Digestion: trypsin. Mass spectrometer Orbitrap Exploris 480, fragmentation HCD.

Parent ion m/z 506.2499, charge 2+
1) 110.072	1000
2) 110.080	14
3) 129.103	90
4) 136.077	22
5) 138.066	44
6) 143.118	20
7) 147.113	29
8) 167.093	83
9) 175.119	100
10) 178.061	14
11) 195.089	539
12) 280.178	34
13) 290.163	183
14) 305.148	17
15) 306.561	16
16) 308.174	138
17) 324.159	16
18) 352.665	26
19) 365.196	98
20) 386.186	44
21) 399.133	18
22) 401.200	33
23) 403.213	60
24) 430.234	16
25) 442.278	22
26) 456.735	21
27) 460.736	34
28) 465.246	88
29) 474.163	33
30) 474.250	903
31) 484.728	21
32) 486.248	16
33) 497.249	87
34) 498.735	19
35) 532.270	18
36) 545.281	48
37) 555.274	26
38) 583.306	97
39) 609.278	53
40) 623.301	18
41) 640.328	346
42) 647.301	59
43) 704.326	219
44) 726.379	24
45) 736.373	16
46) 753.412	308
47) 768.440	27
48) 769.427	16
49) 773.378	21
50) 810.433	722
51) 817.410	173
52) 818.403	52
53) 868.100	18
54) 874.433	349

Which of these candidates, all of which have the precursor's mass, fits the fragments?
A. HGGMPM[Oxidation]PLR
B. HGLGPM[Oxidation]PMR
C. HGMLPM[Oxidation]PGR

Chosen: B (HGLGPM[Oxidation]PMR). Matched b and y ions: 4 for A, 13 for B and 4 for C.

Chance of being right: 0.99
Ions assigned:
175.119 y1
403.213 y3
647.301 y5
324.159 y5 2+
704.326 y6
352.665 y6 2+
817.410 y7
874.433 y8
195.089 b2
308.174 b3
365.196 b4
609.278 b6
305.148 b6 2+
386.186 y3-NH3
583.306 y5-CH4SO
640.328 y6-CH4SO
753.412 y7-CH4SO
810.433 y8-CH4SO
290.163 b3-H2O
773.378 b8-CH4SO
167.093 a2
280.178 a3
474.250 precursor-CH4SO 2+
497.249 precursor-H2O 2+
110.072 Imm-H